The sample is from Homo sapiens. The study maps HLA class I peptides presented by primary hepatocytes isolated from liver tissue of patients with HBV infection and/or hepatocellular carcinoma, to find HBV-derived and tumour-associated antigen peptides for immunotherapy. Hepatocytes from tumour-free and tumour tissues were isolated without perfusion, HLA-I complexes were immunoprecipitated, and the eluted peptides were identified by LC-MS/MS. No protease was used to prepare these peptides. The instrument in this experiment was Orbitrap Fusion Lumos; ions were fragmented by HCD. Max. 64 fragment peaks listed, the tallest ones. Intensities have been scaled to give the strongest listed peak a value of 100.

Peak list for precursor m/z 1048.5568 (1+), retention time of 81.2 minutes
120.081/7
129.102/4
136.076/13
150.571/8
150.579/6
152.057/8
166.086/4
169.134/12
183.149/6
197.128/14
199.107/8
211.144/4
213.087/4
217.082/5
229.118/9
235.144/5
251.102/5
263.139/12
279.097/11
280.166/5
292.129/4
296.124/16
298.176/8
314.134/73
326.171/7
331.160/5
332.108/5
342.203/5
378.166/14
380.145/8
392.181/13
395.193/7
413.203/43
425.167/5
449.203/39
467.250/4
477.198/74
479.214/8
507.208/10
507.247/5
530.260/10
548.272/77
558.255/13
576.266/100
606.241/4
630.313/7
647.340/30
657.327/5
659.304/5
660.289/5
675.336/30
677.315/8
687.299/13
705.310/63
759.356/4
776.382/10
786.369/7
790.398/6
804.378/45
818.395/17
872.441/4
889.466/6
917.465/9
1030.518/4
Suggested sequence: VPTDYVEIL, probability 99%
Precursor error: +0.7 ppm; Explained intensity: 73%; Bonds covered: 7 of 8; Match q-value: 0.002; From protein: Sorting nexin-9 (SNX9, Q9Y5X1); Neutral mass: 1047.550 Da; Residues whose order the peaks leave open: V1-P2
Ion assignments:
mz,ion
576.27,b5
548.27,a5
477.20,int(PTDY)
314.13,int(PTD)
705.31,int(PTDYVE)
804.38,b7
413.20,b4
647.34,a6
675.34,b6
296.12,int(PTD-H2O)
197.13,b2
378.17,int(DYV)
392.18,int(YVE)
136.08,imm Y
558.26,b5-H2O
169.13,a2
776.38,a7
507.21,int(DYVE)
917.47,b8
479.21,int(TDYV)
380.15,int(TDY)
298.18,b3
395.19,b4-H2O
786.37,b7-H2O
889.47,a8
342.20,int(VEI)
657.33,b6-H2O